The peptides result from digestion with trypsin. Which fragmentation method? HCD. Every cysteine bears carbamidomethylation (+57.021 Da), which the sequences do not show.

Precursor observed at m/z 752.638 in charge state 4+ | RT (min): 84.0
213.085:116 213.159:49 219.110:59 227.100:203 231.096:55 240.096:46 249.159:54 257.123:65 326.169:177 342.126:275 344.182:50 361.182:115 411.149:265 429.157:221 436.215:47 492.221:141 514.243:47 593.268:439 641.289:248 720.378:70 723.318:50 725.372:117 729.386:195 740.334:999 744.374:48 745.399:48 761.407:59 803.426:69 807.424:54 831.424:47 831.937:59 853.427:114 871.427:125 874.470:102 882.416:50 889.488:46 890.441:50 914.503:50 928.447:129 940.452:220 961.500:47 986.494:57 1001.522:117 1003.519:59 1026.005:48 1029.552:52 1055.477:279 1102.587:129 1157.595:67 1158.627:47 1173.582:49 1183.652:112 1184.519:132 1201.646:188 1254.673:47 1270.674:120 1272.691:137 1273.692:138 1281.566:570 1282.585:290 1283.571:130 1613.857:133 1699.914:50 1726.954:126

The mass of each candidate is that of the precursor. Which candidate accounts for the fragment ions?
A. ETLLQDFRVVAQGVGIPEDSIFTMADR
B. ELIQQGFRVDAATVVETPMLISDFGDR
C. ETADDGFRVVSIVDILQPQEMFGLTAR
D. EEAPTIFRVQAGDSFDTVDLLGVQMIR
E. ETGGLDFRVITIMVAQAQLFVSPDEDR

A; ETLLQDFRVVAQGVGIPEDSIFTMADR.

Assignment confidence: very strong
Peak assignments: 213.09 b2-H2O, 227.10 internal PE, 231.10 b2, 257.12 internal AQG, 326.17 b3-H2O, 342.13 internal PED, 344.18 b3, 361.18 y3, 429.16 internal PEDS, 492.22 y4, 593.27 y5, 641.29 y11(2+), 720.38 b13-H2O(2+), 723.32 y6-NH3, 729.39 b13(2+), 740.33 y6, 807.42 b15(2+), 853.43 y7, 940.45 y8, 986.49 b8-NH3, 1003.52 b8, 1026.01 b19-NH3(2+), 1055.48 y9, 1102.59 b9, 1183.65 b10-H2O, 1184.52 y10, 1201.65 b10, 1254.67 b11-H2O, 1272.69 b11, 1273.69 b11 isotope, 1281.57 y11, 1613.86 b15, 1726.95 b16